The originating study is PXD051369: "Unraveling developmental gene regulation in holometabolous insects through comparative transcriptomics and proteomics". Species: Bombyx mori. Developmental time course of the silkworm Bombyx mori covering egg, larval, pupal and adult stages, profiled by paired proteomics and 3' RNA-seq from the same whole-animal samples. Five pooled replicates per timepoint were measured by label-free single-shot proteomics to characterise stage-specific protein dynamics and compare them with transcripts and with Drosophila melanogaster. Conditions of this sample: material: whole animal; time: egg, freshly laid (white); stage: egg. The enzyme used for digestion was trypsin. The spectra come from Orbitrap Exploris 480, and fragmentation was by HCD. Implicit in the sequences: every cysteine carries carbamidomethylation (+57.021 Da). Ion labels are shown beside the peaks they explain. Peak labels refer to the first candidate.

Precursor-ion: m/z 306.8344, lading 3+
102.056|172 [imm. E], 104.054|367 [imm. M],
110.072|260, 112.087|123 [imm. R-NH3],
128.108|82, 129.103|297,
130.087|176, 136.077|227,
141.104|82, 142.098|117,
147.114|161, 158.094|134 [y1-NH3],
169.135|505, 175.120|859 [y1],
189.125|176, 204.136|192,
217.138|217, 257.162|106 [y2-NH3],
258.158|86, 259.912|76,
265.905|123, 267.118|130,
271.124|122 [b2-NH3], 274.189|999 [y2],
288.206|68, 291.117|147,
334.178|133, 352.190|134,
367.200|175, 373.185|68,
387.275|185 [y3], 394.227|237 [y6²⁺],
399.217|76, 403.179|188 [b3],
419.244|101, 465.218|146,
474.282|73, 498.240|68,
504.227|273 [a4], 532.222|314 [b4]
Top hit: MRDEIVR
Conf.: confident
Other possibilities: none close
Intensity explained: 50%; Bond coverage: 5 of 6; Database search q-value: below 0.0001; From protein: SUMO-1 activating enzyme (733026, Q1HPK7); Residues: 266-272; Neutral mass: 917.481 Da; Stretches of unproven order: R2-D3